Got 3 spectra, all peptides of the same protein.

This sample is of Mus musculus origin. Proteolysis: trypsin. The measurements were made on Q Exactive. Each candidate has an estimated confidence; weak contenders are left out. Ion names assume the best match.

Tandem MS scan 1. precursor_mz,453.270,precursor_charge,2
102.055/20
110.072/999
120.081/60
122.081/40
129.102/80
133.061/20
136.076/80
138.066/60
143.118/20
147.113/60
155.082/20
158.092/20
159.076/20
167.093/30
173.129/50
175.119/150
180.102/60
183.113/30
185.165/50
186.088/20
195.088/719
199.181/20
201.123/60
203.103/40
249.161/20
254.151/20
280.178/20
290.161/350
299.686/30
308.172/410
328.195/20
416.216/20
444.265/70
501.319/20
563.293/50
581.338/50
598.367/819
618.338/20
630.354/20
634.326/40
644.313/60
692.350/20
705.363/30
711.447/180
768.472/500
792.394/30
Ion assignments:
175.119 y1 +R
501.319 y5
598.367 y6 +P
299.686 y6^2
711.447 y7 +L
768.472 y8 +G
195.088 b2 +HG
308.172 b3 +L
618.338 b7
158.092 y1-17
328.195 y3-17
581.338 y6-17
290.161 b3-18
167.093 a2
280.178 a3
444.265 precursor-18^2
155.082 internal-PG
254.151 internal-PGV
110.072 Imm-H
Plausible peptides:
#1 HGLPGVGLR | 99%

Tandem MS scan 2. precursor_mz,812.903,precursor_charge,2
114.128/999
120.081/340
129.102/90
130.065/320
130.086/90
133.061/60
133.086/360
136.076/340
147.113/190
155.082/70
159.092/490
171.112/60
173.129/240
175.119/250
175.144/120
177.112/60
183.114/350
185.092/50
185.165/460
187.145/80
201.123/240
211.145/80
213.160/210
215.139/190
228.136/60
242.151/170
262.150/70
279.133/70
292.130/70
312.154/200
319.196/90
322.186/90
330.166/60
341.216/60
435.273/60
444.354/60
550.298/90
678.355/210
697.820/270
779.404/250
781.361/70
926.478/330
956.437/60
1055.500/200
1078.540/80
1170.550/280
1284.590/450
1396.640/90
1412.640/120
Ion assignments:
175.119 y1 +R
322.186 y2 +F
435.273 y3 +L
550.298 y4 +D
678.355 y5 +Q
779.404 y6 +T
926.478 y7 +F
1055.500 y8 +E
1170.550 y9 +D
1284.590 y10 +N
1412.640 y11 +Q
213.160 b2 +VL
341.216 b3 +Q
697.820 y11-18^2
185.165 a2
120.081 Imm-F
Plausible peptides:
#1 VLQNDEFTQDLFR | 99%

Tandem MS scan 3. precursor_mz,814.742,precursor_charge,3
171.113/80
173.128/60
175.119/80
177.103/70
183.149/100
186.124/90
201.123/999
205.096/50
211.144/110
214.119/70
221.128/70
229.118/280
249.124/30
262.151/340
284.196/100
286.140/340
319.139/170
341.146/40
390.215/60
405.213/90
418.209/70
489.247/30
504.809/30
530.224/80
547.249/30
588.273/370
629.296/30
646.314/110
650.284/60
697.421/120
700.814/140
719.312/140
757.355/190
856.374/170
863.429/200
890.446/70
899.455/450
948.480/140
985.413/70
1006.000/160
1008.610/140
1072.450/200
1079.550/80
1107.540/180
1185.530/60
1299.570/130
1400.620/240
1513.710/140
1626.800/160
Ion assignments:
175.119 y1 +R
262.151 y2 +S
588.273 y5 +PND
719.312 y6 +M
856.374 y7 +H
985.413 y8 +E
1072.450 y9 +S
1185.530 y10 +L
1299.570 y11 +N
650.284 y11^2
1400.620 y12 +T
700.814 y12^2
1513.710 y13 +L
757.355 y13^2
1626.800 y14 +L
863.429 y15^2 +V
948.480 y17^2 +VA
1107.540 y20^2 +GFN
229.118 b2 +DI
286.140 b3 +G
547.249 b5 +FN
646.314 b6 +V
890.446 y16-17^2
530.224 b5-17
629.296 b6-17
201.123 a2
171.113 internal-IG
177.103 internal-GF-28
186.124 internal-NV-28
205.096 internal-GF
214.119 internal-NV
284.196 internal-AVL
319.139 internal-GFN
418.209 internal-GFNV
Plausible peptides:
#1 DIGFNVAVLLTNLSEHMPNDSR | 99%

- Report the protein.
  Ryanodine receptor 3 (Ryr3, A2AGL3).